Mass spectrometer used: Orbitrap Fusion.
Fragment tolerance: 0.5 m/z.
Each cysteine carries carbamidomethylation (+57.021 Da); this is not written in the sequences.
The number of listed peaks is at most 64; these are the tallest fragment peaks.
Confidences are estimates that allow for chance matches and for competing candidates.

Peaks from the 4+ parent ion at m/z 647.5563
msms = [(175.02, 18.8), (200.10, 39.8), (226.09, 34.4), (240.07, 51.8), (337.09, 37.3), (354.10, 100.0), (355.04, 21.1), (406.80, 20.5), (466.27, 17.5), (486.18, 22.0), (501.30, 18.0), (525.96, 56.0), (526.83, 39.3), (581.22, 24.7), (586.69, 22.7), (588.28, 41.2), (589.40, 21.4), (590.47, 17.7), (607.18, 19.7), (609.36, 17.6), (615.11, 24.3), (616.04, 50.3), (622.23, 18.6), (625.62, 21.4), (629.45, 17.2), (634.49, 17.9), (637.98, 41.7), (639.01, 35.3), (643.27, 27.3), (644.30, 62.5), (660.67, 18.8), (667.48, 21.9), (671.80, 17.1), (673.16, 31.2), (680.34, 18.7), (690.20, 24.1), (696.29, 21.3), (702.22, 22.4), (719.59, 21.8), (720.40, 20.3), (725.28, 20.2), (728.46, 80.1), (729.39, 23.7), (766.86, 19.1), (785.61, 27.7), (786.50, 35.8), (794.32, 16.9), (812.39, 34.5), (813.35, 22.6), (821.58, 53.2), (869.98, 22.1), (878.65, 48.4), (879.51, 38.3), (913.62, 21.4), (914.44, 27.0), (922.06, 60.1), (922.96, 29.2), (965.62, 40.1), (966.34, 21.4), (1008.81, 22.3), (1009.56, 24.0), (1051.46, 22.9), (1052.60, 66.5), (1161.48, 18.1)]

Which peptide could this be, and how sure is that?
1. QQNLSSSSNADQR(+10.01)PHDSHSFQAK(+8.01) [confident, 99%]

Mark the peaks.
226.09	y2
240.07	b2-NH3
354.10	y3
355.04	y3 13C
406.80	y7^2
466.27	b4-H2O
486.18	y12^3
501.30	y4
581.22	y10^2
588.28	y5
589.40	y5 13C
615.11	y16^3
643.27	parent-H2O^4
644.30	y17^3
673.16	y18^3
702.22	y19^3
725.28	y6
728.46	y12^2
794.32	y7-H2O
812.39	y7
813.35	y7 13C
821.58	y14^2
878.65	y15^2
922.06	y16^2
965.62	y17^2
1008.81	y18^2
1052.60	y19^2
1161.48	y10

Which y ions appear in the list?
y2, y3, y4, y5, y6, y7, y10, y12, y14, y15, y16, y17, y18 and y19.